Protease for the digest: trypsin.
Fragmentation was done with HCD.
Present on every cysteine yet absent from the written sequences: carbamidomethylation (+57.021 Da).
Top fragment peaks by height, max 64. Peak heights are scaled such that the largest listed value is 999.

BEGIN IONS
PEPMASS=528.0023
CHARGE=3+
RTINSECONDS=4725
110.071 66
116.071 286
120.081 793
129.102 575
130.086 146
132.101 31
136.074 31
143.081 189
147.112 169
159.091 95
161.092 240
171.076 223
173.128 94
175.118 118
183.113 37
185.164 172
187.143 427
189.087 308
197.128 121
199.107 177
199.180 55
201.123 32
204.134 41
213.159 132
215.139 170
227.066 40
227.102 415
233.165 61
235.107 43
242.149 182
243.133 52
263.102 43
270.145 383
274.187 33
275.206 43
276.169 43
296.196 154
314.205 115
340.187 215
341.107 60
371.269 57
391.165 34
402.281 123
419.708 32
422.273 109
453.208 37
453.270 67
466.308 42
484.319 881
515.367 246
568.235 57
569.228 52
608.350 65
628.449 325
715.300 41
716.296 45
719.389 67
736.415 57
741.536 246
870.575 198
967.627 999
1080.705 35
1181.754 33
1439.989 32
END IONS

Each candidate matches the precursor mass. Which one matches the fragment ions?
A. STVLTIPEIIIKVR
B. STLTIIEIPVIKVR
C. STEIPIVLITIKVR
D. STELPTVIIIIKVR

(A)
The counts of b and y ions that match are 13 for A, 5 for B, 5 for C and 8 for D.

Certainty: confident
Ion assignments: 161.092: a2, 171.076: b2-H2O, 173.128: internal-TV-CO, 175.118: y1, 183.113: internal-TV-H2O, 185.164: internal-VL-CO, 187.143: internal-LT-CO, 189.087: b2, 197.128: internal-LT-H2O, 199.107: internal-PE-CO, 201.123: internal-TV, 213.159: internal-VL, 215.139: internal-LT, 227.102: internal-PE, 243.133: internal-EI, 270.145: b3-H2O, 274.187: y2, 296.196: internal-TVL-H2O, 314.205: internal-TVL, 340.187: internal-IPE, 371.269: y6 2+, 402.281: y3, 453.270: internal-IPEI, 484.319: y8 2+, 515.367: y4, 628.449: y5, 741.536: y6, 870.575: y7, 967.627: y8, 1080.705: y9, 1181.754: y10